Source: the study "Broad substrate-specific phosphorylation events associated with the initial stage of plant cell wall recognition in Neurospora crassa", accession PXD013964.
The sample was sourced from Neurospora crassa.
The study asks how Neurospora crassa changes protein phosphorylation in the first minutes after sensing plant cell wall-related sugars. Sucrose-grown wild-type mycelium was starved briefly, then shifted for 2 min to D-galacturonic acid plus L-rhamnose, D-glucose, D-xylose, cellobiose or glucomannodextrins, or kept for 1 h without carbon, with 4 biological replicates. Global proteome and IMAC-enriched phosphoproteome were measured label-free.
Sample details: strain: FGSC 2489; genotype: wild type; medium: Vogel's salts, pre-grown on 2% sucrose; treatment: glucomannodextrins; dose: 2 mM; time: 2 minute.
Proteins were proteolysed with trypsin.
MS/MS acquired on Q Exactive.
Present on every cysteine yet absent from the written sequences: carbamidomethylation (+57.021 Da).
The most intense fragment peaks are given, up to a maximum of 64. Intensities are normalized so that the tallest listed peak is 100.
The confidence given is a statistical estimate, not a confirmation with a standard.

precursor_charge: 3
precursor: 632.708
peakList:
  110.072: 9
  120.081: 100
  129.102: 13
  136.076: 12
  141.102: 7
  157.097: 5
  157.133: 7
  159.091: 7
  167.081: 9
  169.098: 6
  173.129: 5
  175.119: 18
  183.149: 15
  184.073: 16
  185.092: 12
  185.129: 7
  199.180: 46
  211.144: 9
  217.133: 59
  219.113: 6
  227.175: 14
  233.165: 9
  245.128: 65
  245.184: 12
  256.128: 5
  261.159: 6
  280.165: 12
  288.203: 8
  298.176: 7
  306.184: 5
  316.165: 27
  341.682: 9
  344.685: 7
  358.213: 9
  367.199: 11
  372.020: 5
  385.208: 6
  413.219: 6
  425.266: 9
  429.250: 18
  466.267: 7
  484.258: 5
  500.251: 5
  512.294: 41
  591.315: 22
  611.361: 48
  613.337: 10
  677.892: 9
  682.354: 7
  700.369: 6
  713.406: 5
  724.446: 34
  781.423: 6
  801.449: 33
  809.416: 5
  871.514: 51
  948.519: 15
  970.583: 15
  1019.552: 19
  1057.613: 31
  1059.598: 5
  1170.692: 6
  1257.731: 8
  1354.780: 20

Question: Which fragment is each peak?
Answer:
175.12,y1
288.20,y2
425.27,y3
512.29,y4
611.36,y5
306.18,y5++
724.45,y6
871.51,y7
970.58,y8
1057.61,y9
1170.69,y10
1257.73,y11
1354.78,y12
677.89,y12++
227.18,b2
199.18,a2
141.10,AP-CO internal
157.10,PS-CO internal
167.08,PS-H2O internal
169.10,AP internal
183.15,LP-CO internal
185.09,PS internal
211.14,LP internal
217.13,PF-CO internal
219.11,FA internal
233.17,FL-CO internal
245.13,PF internal
256.13,APS internal
261.16,FL internal
280.17,PSL-H2O internal
298.18,PSL internal
316.17,PFA internal
358.21,LPF internal
385.21,PSLS internal
413.22,PFAP internal
429.25,LPFA internal
500.25,PFAPS internal
613.34,PFAPSL internal
110.07,H immonium
120.08,F immonium

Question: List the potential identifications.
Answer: ILPFAPSLSVFLVSHLR
Certainty: very high, 99%
Next best: none close

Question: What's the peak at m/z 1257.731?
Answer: Ion y11 is the peak at m/z 1257.731: the last 11 residues (SLSVFLVSHLR), charge 1+.

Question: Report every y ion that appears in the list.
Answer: y1, y2, y3, y4, y5, y6, y7, y8, y9, y10, y11 and y12.